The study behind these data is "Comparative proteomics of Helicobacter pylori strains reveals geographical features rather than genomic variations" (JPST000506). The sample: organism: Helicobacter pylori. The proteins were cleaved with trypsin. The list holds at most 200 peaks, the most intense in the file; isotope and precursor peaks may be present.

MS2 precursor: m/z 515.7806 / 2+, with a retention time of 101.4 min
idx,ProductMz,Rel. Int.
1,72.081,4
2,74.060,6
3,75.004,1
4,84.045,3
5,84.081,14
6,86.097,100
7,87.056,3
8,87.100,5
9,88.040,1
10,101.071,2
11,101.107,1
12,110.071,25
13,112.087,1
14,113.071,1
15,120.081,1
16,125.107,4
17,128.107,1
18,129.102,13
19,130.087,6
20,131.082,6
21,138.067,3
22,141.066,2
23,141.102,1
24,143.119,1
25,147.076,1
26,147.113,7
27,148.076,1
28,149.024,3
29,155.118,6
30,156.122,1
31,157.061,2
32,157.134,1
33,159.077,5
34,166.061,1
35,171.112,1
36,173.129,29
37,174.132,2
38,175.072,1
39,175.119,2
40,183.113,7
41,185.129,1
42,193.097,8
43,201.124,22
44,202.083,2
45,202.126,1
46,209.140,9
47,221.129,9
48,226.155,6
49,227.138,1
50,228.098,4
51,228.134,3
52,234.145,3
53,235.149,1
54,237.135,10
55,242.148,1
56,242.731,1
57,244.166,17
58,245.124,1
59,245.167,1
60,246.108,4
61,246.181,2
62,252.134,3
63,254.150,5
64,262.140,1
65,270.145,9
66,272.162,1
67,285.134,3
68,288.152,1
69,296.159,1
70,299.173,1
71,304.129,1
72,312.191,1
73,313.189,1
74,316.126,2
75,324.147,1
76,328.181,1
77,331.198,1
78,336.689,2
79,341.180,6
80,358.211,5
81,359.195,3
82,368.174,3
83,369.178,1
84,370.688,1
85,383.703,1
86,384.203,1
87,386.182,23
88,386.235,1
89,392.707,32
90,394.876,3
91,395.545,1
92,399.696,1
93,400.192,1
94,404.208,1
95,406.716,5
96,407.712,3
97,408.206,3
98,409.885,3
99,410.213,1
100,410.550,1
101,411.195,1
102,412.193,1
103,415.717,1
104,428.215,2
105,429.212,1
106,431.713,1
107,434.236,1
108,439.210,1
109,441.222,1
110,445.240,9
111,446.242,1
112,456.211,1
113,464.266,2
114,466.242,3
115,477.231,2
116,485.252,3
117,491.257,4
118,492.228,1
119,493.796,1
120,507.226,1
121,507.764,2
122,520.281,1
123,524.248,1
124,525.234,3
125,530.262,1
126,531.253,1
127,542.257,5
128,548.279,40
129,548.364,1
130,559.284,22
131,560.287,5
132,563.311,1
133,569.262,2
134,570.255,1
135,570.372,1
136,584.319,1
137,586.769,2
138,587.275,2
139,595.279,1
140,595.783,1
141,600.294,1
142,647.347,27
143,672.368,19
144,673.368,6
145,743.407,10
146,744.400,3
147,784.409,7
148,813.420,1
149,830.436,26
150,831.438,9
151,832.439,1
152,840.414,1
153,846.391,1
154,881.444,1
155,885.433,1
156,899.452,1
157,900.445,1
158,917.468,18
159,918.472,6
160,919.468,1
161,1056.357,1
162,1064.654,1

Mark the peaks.
immonium K-NH3 = 84.081; immonium L/I = 86.097; immonium N = 87.056; immonium L/I 13C = 87.100; immonium K = 101.107; y1-H2O = 129.102; y1-NH3 = 130.087; int(SA-CO) = 131.082; int(SA-H2O) = 141.066; int(SS-CO) = 147.076; y1 = 147.113; int(SS-H2O) = 157.061; int(AL-CO) = 157.134; int(SA) = 159.077; a2 = 173.129; a2 13C = 174.132; int(SS) = 175.072; b2-H2O = 183.113; int(AL) = 185.129; b2 = 201.124; int(NS) = 202.083; b2 13C = 202.126; y2-H2O = 226.155; y2-NH3 = 227.138; int(SSA-H2O) = 228.098; int(LN) = 228.134; y2 = 244.166; y2 13C = 245.167; int(SSA) = 246.108; int(SAL-H2O) = 254.150; b3-H2O = 270.145; int(SAL) = 272.162; b3 = 288.152; int(ALN) = 299.173; int(NSN) = 316.126; a4 = 331.198; y6(2+) = 336.689; b4-H2O = 341.180; y3 = 358.211; b4 = 359.195; y8-H2O(2+) = 406.716; y4-NH3 = 428.215; int(LNSN) = 429.212; y4 = 445.240; y4 13C = 446.242; y5-NH3 = 542.257; y5 = 559.284; y5 13C = 560.287; y6 = 672.368; y6 13C = 673.368; y7 = 743.407; y8 = 830.436; y8 13C = 831.438; y8 13C2 = 832.439; y9-H2O = 899.452; y9 = 917.468; y9 13C = 918.472; y9 13C2 = 919.468

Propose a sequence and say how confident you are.
LSSALNSNPK [secure, 99%]
Another precursor seems to contribute: TFHVGGTASR/2 at m/z 516.76, with y1 = 175.119; b3 = 386.182; y4 = 434.236; b4 = 485.252; y5 = 491.257; y6 = 548.279; y7 = 647.347; y8 = 784.409